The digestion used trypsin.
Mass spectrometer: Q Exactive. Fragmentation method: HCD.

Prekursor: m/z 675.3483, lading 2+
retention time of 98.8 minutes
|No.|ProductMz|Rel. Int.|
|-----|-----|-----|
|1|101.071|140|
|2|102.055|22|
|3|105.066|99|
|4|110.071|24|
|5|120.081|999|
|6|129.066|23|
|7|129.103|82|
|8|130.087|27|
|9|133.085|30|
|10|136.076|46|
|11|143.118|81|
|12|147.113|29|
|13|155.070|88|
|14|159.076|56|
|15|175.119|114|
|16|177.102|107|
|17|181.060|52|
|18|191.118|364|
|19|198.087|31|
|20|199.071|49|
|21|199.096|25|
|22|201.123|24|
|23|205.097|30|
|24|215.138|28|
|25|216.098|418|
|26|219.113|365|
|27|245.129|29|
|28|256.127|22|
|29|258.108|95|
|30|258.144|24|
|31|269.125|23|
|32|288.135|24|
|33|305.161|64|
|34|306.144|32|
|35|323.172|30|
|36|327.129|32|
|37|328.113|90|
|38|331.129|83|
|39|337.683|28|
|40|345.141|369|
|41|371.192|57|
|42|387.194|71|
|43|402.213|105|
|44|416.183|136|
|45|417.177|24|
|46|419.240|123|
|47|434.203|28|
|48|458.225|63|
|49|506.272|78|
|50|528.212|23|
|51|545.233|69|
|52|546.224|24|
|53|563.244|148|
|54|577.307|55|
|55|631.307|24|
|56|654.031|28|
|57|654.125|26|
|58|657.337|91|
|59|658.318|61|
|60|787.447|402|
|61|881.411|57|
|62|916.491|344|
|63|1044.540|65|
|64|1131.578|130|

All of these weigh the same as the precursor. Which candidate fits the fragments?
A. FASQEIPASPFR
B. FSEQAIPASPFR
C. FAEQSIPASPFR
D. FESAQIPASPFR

Choice A (FASQEIPASPFR). Matched b and y fragment ions: 13 for A, 7 for B, 9 for C and 7 for D.

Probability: 0.99
Annotation:
101.071 imm(Q)
102.055 imm(E)
120.081 imm(F)
159.076 internal AS
175.119 y(1)
191.118 a(2)
198.087 internal SQ-H2O
216.098 internal SQ
219.113 b(2)
245.129 internal PF
256.127 internal PAS
258.108 internal QE
288.135 b(3)-H2O
305.161 y(2)-NH3
306.144 b(3)
327.129 internal SQE-H2O
337.683 y(6)++
345.141 internal SQE
371.192 internal QEI
402.213 y(3)-NH3
417.177 b(4)-NH3
419.240 y(3)
434.203 b(4)
458.225 internal SQEI
506.272 y(4)
545.233 b(5)-H2O
546.224 b(5)-NH3
563.244 b(5)
577.307 y(5)
657.337 y(6)-NH3
658.318 b(6)-H2O
787.447 y(7)
916.491 y(8)
1044.540 y(9)
1131.578 y(10)